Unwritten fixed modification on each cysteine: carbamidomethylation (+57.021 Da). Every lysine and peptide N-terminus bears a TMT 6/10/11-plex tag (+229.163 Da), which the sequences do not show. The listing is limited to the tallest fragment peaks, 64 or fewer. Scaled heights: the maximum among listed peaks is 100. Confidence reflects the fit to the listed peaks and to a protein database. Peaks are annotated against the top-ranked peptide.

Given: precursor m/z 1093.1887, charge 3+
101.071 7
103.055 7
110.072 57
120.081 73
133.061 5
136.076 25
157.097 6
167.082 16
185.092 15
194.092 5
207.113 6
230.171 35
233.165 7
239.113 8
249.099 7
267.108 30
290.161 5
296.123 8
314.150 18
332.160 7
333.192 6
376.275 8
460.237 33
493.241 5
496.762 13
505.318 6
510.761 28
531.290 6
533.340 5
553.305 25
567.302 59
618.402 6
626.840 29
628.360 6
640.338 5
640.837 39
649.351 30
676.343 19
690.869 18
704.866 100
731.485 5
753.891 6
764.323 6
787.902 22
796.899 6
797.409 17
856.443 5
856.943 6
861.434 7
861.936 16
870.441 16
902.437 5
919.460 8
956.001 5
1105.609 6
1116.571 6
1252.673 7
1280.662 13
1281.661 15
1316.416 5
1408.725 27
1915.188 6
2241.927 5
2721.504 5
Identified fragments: 133.061 y1 | 296.123 y2 | 764.323 y6 | 533.340 b2 | 919.460 b5 | 460.237 b5^2 | 510.761 b6^2 | 567.302 b7^2 | 1280.662 b8 | 640.837 b8^2 | 1408.725 b9 | 704.866 b9^2 | 870.441 b12^2 | 676.343 b3-NH3 | 902.437 b5-NH3 | 1116.571 b7-NH3 | 787.902 b11-H2O^2 | 861.434 b12-H2O^2 | 861.936 b12-NH3^2 | 1252.673 a8 | 157.097 int PS-CO | 167.082 int PS-H2O | 185.092 int PS | 239.113 int HE-CO | 249.099 int HE-H2O | 267.108 int HE | 314.150 int PSF-H2O | 332.160 int PSF | 101.071 imm. Q | 110.072 imm. H | 120.081 imm. F | 136.076 imm. Y | 230.171 whole tag | 1281.661 b8+i
Best hit: FRCPETLFQPSFIGM[Oxidation]ESAGIHETTYN (very likely, 90%)
Mods: oxidation on M15 | Theoretical neutral mass: 3276.5423 Da | Mass error: +0.6 ppm | Cleavages seen: 10 of 25 | Measured neutral mass: 3276.544 Da | Termini: one end was not made by the enzyme

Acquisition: The biological material was derived from Mus musculus. Experimental condition: strain: C57BL/6 background; material: tibialis anterior muscle; health: mixed: healthy and Duchenne muscular dystrophy models; multiplexed genotypes: wild type, mdx, mdx52 (3 mice each); fraction: IEF fraction 65. Digestion protease: trypsin. Instrument: Q Exactive (fragmentation by HCD).